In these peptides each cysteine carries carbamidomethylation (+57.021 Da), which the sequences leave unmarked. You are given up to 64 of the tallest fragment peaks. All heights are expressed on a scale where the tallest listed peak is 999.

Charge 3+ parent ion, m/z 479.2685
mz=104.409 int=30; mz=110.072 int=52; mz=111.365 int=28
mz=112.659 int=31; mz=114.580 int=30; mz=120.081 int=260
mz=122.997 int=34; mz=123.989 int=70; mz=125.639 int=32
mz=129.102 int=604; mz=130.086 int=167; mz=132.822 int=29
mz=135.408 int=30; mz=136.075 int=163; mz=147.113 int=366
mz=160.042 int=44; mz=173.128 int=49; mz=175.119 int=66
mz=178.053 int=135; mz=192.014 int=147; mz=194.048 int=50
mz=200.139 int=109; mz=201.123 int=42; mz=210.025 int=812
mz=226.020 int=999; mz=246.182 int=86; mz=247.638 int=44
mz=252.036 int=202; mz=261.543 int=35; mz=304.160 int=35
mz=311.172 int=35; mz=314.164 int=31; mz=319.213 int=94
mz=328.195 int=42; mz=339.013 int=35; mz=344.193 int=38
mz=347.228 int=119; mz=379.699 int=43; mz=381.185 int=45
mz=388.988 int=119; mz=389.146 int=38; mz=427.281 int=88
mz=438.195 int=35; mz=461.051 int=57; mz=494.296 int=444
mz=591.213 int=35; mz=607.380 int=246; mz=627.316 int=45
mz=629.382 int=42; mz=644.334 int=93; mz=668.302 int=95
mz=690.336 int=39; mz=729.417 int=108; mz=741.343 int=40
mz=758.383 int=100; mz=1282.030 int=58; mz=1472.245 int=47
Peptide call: KAQTTNNAIFTVK
How sure: 0.99
Calculated monoisotopic mass: 1434.7831 Da | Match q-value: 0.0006 | Protein: Uncharacterized protein (SAMN05444388_101214, A0A1M5G1Z9) | Taxon: Flavobacterium johnsoniae | Neutral mass: 1434.784 Da
Peak assignments: 147.113 (y1), 246.182 (y2), 347.228 (y3), 494.296 (y4), 607.380 (y5), 200.139 (b2), 328.195 (b3), 644.334 (b6), 758.383 (b7), 129.102 (y1-H2O), 130.086 (y1-NH3), 311.172 (b3-NH3), 627.316 (b6-NH3), 120.081 (imm(F))

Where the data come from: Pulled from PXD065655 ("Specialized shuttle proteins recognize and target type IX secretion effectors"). Organism of origin: Flavobacterium johnsoniae. Conditions of this sample: strain: CJ1827 (streptomycin-resistant derivative of ATCC 17061); material: cell lysate; medium: Casitone Yeast Extract (CYE); extract: anti-GFP co-immunoprecipitation after DSSO cross-linking. Enzyme: trypsin. Instrument for these spectra: Q Exactive Plus. The software merged each recognised isotope cluster into one peak at charge 1.